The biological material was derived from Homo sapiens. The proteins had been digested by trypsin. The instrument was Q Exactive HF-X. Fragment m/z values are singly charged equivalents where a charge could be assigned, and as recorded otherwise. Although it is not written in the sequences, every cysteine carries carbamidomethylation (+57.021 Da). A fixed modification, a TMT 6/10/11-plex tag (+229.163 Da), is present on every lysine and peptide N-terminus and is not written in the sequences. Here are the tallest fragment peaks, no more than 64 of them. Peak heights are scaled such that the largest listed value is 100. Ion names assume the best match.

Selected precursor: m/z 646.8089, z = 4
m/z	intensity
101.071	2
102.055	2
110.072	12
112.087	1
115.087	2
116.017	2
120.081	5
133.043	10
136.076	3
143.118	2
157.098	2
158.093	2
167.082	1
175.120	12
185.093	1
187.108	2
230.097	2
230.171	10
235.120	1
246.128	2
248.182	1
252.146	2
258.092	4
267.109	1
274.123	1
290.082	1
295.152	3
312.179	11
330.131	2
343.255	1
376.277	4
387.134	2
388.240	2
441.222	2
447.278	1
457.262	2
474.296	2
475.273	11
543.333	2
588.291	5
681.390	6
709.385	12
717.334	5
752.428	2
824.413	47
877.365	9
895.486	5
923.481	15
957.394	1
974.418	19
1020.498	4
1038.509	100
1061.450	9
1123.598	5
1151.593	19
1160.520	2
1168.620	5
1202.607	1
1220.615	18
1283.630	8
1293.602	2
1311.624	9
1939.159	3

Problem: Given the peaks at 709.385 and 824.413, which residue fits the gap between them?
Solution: The separation is 115.028, consistent with aspartate (D) at residue mass 115.027.

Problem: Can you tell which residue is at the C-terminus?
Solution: Arginine, symbol R.

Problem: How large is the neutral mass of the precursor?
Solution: Mass (neutral) 2583.206 Da, computed as (m/z − 1.00728) × 4.

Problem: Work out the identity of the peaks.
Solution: E immonium 102.055, H immonium 110.072, R-NH3 immonium 112.087, F immonium 120.081, C(cam) immonium 133.043, int. SP-CO 157.098, y1-NH3 158.093, int. SP-H2O 167.082, y1 175.120, int. SP 185.093, int. VS 187.108, int. PC-CO 230.097, tag ion 230.171, int. PH 235.120, int. LC-CO 246.128, int. PC 258.092, int. EH 267.109, int. LC 274.123, int. CE 290.082, y2-NH3 295.152, y2 312.179, int. DVD 330.131, int. PCE 387.134, b2 388.240, y3 441.222, a3 447.278, b3-H2O 457.262, b3 475.273, y4 588.291, a5 681.390, b5 709.385, y5 717.334, b6 824.413, y6 877.365, a7 895.486, b7 923.481, y7-NH3 957.394, y7 974.418, b8-H2O 1020.498, b8 1038.509, y8 1061.450, a9 1123.598, b9 1151.593, y9 1160.520, a10 1283.630, b10 1311.624

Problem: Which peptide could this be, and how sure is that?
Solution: SASPHDVDLCLVSPCEFEHR
Conf.: almost certain